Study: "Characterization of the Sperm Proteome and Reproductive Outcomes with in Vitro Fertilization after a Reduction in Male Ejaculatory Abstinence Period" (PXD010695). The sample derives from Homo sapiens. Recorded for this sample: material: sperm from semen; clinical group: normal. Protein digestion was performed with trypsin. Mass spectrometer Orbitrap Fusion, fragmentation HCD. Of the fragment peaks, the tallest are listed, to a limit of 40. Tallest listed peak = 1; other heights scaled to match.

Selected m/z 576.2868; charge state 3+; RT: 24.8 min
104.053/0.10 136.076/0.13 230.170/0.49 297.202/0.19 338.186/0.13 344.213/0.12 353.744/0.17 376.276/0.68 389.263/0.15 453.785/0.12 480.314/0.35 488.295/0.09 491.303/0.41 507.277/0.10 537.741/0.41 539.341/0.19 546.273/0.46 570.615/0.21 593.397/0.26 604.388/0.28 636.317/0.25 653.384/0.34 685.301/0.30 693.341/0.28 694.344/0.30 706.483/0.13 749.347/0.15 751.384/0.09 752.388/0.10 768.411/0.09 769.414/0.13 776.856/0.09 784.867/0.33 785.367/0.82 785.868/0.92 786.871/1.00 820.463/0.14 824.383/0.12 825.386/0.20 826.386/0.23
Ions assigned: y1 = 376.276; y2 = 539.341; y3 = 653.384; y7^2 = 546.273; b1 = 344.213; b2 = 507.277; b3 = 636.317; b4 = 693.341; b5 = 824.383; precursor-NH3^3 = 570.615; M immonium = 104.053; Y immonium = 136.076; tag ion = 230.170
Best hit: [TMT6plex]-NYEGMIDNYK[TMT6plex] + a sodium ion in place of a proton (+21.982 Da) (site open)
P(correct): 90%
Taxon: Homo sapiens